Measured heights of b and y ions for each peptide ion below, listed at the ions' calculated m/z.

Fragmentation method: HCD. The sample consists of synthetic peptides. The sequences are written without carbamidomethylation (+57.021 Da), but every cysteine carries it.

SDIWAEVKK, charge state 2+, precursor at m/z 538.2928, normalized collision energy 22
147.113	14	y1
203.066	16	b2
275.208	7	y2
316.150	30	b3
374.276	9	y3
380.721	6	y6²⁺
437.263	100	y7²⁺
494.777	12	y8²⁺
502.230	13	b4
503.319	13	y4
573.267	7	b5
574.356	54	y5
702.309	10	b6
760.435	94	y6
801.378	12	b7
873.519	17	y7
929.473	2	b8

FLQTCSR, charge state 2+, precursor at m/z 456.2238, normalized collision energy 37
175.119	15	y1
261.160	8	b2
262.118	1	y4²⁺
262.151	15	y2
422.182	20	y3
523.229	58	y4
651.288	100	y5
764.372	23	y6

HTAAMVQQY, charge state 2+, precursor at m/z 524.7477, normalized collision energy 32
182.081	36	y1
239.114	31	b2
256.618	1	b5²⁺
306.152	8	b6²⁺
310.140	14	y2
381.188	38	b4
434.211	2	b8²⁺
438.198	1	y3
512.229	100	b5
611.297	54	b6
739.344	19	y6
867.414	4	b8

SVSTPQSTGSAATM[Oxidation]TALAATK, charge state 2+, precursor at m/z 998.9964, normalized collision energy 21
187.108	4	b2
248.160	6	y2
274.140	1	b3
319.198	9	y3
375.187	3	b4
390.235	10	y4
503.319	4	y5
574.356	2	y6
600.299	4	b6
675.404	3	y7
687.331	4	b7
788.378	5	b8
811.906	100	y17²⁺
822.439	2	y8
845.400	2	b9
862.430	15	y18²⁺
905.946	17	y19²⁺
923.487	7	y9
932.432	3	b10
994.524	10	y10
1003.469	3	b11
1065.561	5	y11
1074.506	3	b12
1152.593	4	y12
1175.554	1	b13
1209.614	17	y13
1310.662	6	y14
1397.694	7	y15
1494.674	2	b16
1525.753	1	y16
1607.758	3	b17
1622.805	12	y17
1678.795	2	b18
1749.832	1	b19

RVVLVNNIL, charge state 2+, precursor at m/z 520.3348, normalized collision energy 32
132.102	4	y1
245.186	3	y2
284.202	3	b5²⁺
341.224	2	b6²⁺
355.245	6	b3
398.245	10	b7²⁺
454.787	3	b8²⁺
468.329	28	b4
567.398	29	b5
681.441	39	b6
795.484	100	b7
908.568	4	b8

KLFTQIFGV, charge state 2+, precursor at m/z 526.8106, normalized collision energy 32
118.086	41	y1
175.108	96	y2
242.186	6	b2
309.684	4	b5²⁺
322.176	31	y3
389.255	16	b3
618.361	64	b5
731.445	100	b6
878.513	36	b7
935.535	26	b8

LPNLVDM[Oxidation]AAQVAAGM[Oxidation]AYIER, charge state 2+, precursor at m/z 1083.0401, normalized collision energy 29
175.119	36	y1
211.144	11	b2
304.162	16	y2
325.187	100	b3
417.246	27	y3
438.271	70	b4
537.340	17	b5
580.309	13	y4
651.346	10	y5
652.366	44	b6
855.403	47	y7
870.439	27	b8
926.440	51	y8
941.476	14	b9
997.477	81	y9
1026.498	37	y19²⁺
1069.535	26	b10
1096.546	50	y10
1168.603	20	b11
1224.604	34	y11
1239.640	11	b12
1295.641	64	y12
1366.678	30	y13
1367.699	14	b14
1513.714	10	y14
1628.741	37	y15
1727.809	13	y16